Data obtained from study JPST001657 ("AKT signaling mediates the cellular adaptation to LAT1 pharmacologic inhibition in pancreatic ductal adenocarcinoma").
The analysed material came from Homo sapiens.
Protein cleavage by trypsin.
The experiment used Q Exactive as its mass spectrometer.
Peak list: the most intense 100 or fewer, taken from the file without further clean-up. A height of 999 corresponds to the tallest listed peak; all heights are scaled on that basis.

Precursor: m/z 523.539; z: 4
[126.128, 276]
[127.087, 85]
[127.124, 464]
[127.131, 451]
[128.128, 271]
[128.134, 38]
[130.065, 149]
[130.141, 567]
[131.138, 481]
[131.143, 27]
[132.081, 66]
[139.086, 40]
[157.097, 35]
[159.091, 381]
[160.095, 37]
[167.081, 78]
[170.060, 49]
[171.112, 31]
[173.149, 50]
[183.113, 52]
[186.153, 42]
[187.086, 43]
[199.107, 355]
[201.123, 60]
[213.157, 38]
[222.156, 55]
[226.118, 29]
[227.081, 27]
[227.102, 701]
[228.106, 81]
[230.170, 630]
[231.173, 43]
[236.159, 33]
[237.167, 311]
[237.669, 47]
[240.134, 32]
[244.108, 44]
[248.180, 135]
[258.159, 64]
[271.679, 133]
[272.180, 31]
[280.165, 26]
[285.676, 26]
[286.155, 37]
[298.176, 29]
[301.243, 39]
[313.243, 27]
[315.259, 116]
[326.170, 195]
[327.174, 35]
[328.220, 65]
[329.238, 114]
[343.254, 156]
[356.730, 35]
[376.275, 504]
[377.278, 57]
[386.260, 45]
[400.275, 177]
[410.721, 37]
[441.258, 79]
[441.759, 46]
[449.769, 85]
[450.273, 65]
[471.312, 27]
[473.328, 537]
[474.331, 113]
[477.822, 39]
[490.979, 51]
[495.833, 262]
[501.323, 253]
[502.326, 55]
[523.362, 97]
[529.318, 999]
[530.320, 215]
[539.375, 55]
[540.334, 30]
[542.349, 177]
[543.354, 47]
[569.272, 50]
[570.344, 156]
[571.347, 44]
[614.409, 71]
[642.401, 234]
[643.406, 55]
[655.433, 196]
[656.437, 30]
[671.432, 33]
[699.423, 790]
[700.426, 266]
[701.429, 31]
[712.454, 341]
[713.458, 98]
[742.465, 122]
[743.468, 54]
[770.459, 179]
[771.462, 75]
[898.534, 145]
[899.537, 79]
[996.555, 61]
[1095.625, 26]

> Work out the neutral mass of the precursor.
Multiplying (m/z − 1.00728) by 4 gives a neutral mass of 2090.127 Da.

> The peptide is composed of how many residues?
15 amino acid residues.

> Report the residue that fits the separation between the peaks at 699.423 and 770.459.
The peaks are 71.036 apart, matching alanine (A) with residue mass 71.037.

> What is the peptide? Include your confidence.
1. [+229.1629]-IGELGAPEVWGLS[+79.9663]PK[+229.1629]	0.99

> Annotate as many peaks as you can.
- tag reporter, 126.128
- tag reporter, 127.124
- tag reporter, 127.131
- tag reporter, 128.128
- tag reporter, 128.134
- tag reporter, 130.141
- tag reporter, 131.138
- tag reporter, 131.143
- imm. W, 159.091
- imm. W 13C, 160.095
- internal LG, 171.112
- internal PE-CO, 199.107
- internal GAP, 226.118
- internal PE, 227.102
- internal PE 13C, 228.106
- cleaved tag, 230.170
- cleaved tag 13C, 231.173
- y2++, 237.167
- y2++ 13C, 237.669
- internal WG, 244.108
- internal VW-CO, 258.159
- y3-H3PO4++, 271.679
- y3-H3PO4++ 13C, 272.180
- internal VW, 286.155
- a1+, 315.259
- internal PEV, 326.170
- internal PEV 13C, 327.174
- y4-H3PO4++, 328.220
- b1+, 343.254
- y5-H3PO4++, 356.730
- y1+, 376.275
- y1+ 13C, 377.278
- b2+, 400.275
- y6-H3PO4++, 449.769
- y6-H3PO4++ 13C, 450.273
- y2+, 473.328
- y2+ 13C, 474.331
- a3+, 501.323
- a3+ 13C, 502.326
- b3+, 529.318
- b3+ 13C, 530.320
- y3-H3PO4+, 542.349
- y3-H3PO4+ 13C, 543.354
- internal PEVWG, 569.272
- a4+, 614.409
- b4+, 642.401
- b4+ 13C, 643.406
- y4-H3PO4+, 655.433
- y4-H3PO4+ 13C, 656.437
- a5+, 671.432
- b5+, 699.423
- b5+ 13C, 700.426
- b5+ 13C2, 701.429
- y5-H3PO4+, 712.454
- y5-H3PO4+ 13C, 713.458
- a6+, 742.465
- a6+ 13C, 743.468
- b6+, 770.459
- b6+ 13C, 771.462
- y6-H3PO4+, 898.534
- y6-H3PO4+ 13C, 899.537
- b8+, 996.555
- b9+, 1095.625